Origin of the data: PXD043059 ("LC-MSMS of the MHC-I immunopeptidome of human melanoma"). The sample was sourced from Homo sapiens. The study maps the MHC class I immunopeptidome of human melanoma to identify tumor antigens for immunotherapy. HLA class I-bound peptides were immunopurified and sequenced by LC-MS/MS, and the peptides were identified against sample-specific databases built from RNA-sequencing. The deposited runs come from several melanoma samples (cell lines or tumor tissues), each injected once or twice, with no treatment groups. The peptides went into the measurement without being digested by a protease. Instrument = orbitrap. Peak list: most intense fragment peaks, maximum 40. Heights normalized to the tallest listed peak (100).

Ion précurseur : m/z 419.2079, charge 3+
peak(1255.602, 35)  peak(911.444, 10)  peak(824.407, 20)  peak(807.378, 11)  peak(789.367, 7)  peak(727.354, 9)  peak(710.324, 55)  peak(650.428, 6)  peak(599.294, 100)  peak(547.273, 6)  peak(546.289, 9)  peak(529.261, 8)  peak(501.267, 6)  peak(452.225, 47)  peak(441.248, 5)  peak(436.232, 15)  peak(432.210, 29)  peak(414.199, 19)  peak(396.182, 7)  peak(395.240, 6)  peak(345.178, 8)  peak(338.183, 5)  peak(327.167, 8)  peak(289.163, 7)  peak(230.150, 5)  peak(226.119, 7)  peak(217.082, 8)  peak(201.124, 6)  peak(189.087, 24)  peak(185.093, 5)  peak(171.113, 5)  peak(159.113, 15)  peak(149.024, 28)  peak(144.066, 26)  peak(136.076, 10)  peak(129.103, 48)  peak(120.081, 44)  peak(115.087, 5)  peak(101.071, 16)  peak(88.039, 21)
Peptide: DTKSPQFNRY
Confidence in the match: 99%
PTMs: none
Chemical formula: C55H82N16O18
Error: +2.0 ppm
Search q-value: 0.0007
Neutral mass: 1254.602 Da
Residues whose order the peaks leave open: D1-T2, R9-Y10
Fragment ions:
a1	88.039
Imm-Q	101.071
Imm-F	120.081
Imm-Y	136.076
internal SP	185.093
a2	189.087
b2	217.082
internal PQ	226.119
internal TK	230.150
b3-18	327.167
y2	338.183
b3	345.178
b4-18	414.199
b4	432.210
internal KSPQ	441.248
y3	452.225
a5	501.267
b5	529.261
y4	599.294
y5-17	710.324
y5	727.354
y6-17	807.378
y6	824.407
y7	911.444
parent	1255.602